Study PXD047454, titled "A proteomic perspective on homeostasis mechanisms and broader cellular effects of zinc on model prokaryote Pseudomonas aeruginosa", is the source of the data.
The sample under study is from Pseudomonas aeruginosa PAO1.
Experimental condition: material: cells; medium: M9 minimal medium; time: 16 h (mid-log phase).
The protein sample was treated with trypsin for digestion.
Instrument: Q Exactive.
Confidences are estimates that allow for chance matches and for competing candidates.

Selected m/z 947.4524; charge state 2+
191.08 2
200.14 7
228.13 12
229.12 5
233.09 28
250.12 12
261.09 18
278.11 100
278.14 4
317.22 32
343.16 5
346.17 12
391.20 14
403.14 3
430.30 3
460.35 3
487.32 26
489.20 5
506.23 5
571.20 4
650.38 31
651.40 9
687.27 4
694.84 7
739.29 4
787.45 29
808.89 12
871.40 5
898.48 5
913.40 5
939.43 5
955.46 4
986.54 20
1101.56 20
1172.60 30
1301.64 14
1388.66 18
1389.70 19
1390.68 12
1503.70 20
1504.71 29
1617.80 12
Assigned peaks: 278.11 b2, 317.22 y3, 650.38 y6, 1172.60 y11, 787.45 y7, 1504.71 y14 13C, 487.32 y5, 1503.70 y14, 1101.56 y10, 986.54 y9, 1388.66 y13, 261.09 b2-NH3, 1301.64 y12, 391.20 b3, 808.89 y15++, 250.12 a2, 228.13 int NL, 694.84 y13++, 200.14 int NL-CO, 506.23 b4, 489.20 b4-NH3, 343.16 int NLD, 229.12 int LD, 898.48 y8-NH3, 430.30 y4, 403.14 int DSEA
ID: YNLDSEADAQHYGIGIK
Estimated confidence: confident
Modifications: none
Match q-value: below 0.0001
Precursor neutral mass: 1892.890 Da